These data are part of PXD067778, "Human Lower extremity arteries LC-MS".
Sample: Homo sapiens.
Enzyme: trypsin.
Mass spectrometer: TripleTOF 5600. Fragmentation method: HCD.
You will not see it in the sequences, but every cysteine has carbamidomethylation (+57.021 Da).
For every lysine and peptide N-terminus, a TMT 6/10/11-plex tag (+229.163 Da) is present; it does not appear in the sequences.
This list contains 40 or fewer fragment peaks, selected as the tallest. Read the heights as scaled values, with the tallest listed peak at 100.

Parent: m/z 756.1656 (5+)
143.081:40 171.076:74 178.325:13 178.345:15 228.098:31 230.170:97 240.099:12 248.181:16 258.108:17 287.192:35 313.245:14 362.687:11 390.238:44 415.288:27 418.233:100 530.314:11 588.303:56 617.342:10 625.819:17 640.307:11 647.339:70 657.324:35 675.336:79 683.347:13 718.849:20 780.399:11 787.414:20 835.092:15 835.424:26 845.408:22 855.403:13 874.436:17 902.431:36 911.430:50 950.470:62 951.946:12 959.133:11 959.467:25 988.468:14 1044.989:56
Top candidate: GMP[Oxidation]GSP[Oxidation]GGP[Oxidation]GSDGKP[Oxidation]GPP[Oxidation]GSQGESGRP[Oxidation]GPP[Oxidation]GPSGPR
How sure: 0.40
Alternatives: none of these, probability 0.60
Precursor neutral mass: 3775.792 Da
Peak identities: 143.081 [internal P[Oxidation]G-CO]; 171.076 [internal P[Oxidation]G]; 228.098 [internal P[Oxidation]GG]; 230.170 [cleaved tag]; 240.099 [internal P[Oxidation]GS-H2O]; 258.108 [internal P[Oxidation]GS]; 287.192 [b1]; 390.238 [a2]; 415.288 [internal GK]; 418.233 [b2]; 530.314 [internal DGK]; 588.303 [b4]; 625.819 [y13(2+)]; 640.307 [y20(3+)]; 647.339 [a5]; 657.324 [b5-H2O]; 675.336 [b5]; 683.347 [y7]; 718.849 [y15(2+)]; 780.399 [y8]; 787.414 [internal P[Oxidation]GSDGK]; 835.092 [y24(3+)]; 835.424 [y24(3+) 13C]; 845.408 [b7]; 874.436 [a8]; 902.431 [b8]; 911.430 [y19(2+)]; 950.470 [y10]; 959.133 [y28(3+)]; 959.467 [y28(3+) 13C]; 988.468 [y21(2+)]; 1044.989 [y22(2+)]